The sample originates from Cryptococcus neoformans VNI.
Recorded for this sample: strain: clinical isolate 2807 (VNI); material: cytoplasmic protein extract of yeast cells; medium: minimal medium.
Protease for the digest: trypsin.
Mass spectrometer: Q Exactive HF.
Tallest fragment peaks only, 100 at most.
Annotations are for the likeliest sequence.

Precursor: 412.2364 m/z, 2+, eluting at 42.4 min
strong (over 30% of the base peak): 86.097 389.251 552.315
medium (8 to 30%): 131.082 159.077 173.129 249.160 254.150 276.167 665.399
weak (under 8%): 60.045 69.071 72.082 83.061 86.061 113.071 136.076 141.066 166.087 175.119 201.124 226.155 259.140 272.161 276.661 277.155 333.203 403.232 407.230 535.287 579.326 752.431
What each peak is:
ion	m/z
y1	175.12
y2	276.17
y3	389.25
y4	552.32
y4++	276.66
y5	665.40
y5++	333.20
y6	752.43
b2	159.08
b3	272.16
y2-NH3	259.14
y4-NH3	535.29
b2-H2O	141.07
b3-H2O	254.15
a2	131.08
precursor-H2O++	403.23
internal SI-CO	173.13
internal SI	201.12
internal IY-CO	249.16
internal IY	277.16
imm. S	60.05
imm. L/I	86.10
imm. Y	136.08
Candidate peptides:
1) ASIYLTR 99%
Chemical formula: C37H62N10O11 | Precursor mass error: -2.1 ppm | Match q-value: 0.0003 | Stretches of unproven order: none